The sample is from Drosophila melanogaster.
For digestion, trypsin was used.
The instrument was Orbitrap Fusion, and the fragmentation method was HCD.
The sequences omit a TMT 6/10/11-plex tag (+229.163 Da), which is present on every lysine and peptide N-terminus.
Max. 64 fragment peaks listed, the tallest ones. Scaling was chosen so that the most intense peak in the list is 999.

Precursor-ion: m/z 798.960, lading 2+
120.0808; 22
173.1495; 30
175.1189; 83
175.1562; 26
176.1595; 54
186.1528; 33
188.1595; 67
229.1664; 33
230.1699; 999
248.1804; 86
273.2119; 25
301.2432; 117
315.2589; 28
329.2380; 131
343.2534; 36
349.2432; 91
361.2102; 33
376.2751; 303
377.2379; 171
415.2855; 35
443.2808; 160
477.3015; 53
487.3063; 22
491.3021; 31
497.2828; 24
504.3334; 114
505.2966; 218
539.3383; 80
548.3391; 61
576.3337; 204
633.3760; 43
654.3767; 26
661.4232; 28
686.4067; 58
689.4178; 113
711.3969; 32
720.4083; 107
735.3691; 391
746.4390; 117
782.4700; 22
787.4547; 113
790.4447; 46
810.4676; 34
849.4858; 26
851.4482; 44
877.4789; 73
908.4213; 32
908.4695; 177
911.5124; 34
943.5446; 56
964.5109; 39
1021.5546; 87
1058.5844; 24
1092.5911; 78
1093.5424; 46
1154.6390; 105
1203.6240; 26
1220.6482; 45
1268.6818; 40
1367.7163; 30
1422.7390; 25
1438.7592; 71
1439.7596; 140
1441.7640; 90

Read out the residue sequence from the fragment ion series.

With a charge of 2+, the precursor at m/z 798.960 amounts to 1595.905 Da as a neutral molecule.

y series | from C-terminus | start H2O + H+ (19.018):
y1 376.2751: +357.2573 = K(+229.16)
y2 539.3383: +163.0632 = Y
y3 686.4067: +147.0684 = F
y4 787.4547: +101.0480 = T
y ion 943.5446: +156.0899 = possibly R, or G + V (order not shown)
y ion 1154.6390: +211.0944 = possibly N + P (order not shown)
y ion 1268.6818: +114.0428 = N
The gap from the last y ion to the whole peptide (MH+) is 328.23, which corresponds to V with the terminal +229.16

From a start of one proton (1.007), the b ions read from the N-terminal end:
b1 329.2380: +328.2307 = V with the terminal +229.16
b2 443.2808: +114.0428 = N
b4 654.3767: +211.0959 = possibly N + P (order not shown)
b5 711.3969: +57.0202 = G
b6 810.4676: +99.0707 = V
b7 911.5124: +101.0448 = T
b8 1058.5844: +147.0720 = F
From the last b ion up to MH+ less water: 520.32 = possibly K(+229.16) + Y (order not shown)

So far the sequence reads VN<gap 211.0959>GVTFYK, with masses in place of the unread parts.

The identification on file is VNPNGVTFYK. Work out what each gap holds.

211.0959: PN, 211.096 by calculation
Whole peptide: calculated 1595.908 Da, measured 1595.905.

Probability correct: 0.99
Fragment assignments:
cleaved tag	230.1699
y1	376.2751
b2	443.2808
b1	329.2380
a1	301.2432
y4	787.4547
y8	1154.6390
y2	539.3383
y3	686.4067
y6	943.5446
precursor-NH3²⁺	790.4447
y9	1268.6818
a2	415.2855
b6	810.4676
b7	911.5124
b5	711.3969
b9-H2O	1203.6240
b4	654.3767
b8	1058.5844
a6	782.4700
imm F	120.0808
Probably mixed in: FQALGMSEQK, charge 2, m/z 798.94; its peaks: y2 504.3334, b2 505.2966, b3 576.3337, y3 633.3760, b4 689.4178, y4 720.4083, b5 746.4390, y5 851.4482, b6 877.4789, y6 908.4695, b7 964.5109, y7 1021.5546, y8 1092.5911, y9 1220.6482